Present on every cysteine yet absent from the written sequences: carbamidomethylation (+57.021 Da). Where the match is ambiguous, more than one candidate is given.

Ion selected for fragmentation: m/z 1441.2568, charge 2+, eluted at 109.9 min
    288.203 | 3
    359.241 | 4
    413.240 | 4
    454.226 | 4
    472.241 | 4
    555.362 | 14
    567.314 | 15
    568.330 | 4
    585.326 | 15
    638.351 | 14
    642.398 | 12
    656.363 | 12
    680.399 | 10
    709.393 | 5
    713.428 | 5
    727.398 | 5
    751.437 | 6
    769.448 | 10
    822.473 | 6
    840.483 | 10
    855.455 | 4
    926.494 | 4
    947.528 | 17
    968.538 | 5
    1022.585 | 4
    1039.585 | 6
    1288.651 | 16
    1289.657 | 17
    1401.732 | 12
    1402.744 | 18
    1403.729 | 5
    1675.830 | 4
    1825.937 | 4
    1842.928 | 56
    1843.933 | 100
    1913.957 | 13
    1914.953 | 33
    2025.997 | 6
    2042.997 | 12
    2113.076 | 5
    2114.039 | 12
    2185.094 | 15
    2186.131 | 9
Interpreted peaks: {"y18 isotope": 1843.933, "y18": 1842.928, "y13 isotope": 1402.744, "y26-H2O^2+": 1289.657, "y9": 947.528, "y12": 1288.651, "b6-H2O": 567.314, "b6": 585.326, "y5": 555.362, "y19": 1913.957, "y13": 1401.732, "y6": 642.398, "b9": 840.483, "b8": 769.448, "b7-H2O": 680.399, "b11": 1039.585, "b9-H2O": 822.473, "b8-H2O": 751.437, "b10": 968.538, "y21": 2113.076, "y7": 713.428, "b5": 472.241, "b5-H2O": 454.226, "int. ADLL": 413.240, "y3": 359.241, "y2": 288.203}
Suggested sequence: LATADLLAAQAPAGTDLPEDSFASPVALR, high
Modified residues: none
Chemical formula: C127H205N33O43
Monoisotopic mass: 2880.4869 Da
Explained intensity: 72%
Bond coverage: 14 of 28
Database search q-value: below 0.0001
Source protein: Sel1 domain protein repeat-containing protein (Pden_4745, A1BBB2)
Species: Paracoccus denitrificans
Order not fixed by the main ion series: L1-D5, L7-A8, P12-D16, P18-D20, S21-F22, P25-V26, L28-R29

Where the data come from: The sample was obtained from Paracoccus denitrificans PD1222. Sample details: strain: PD1222; material: cells; time: mid-exponential phase; extract: SDS lysate, tryptic peptides (SP3). Proteolysis was carried out with trypsin. Instrument: Q Exactive.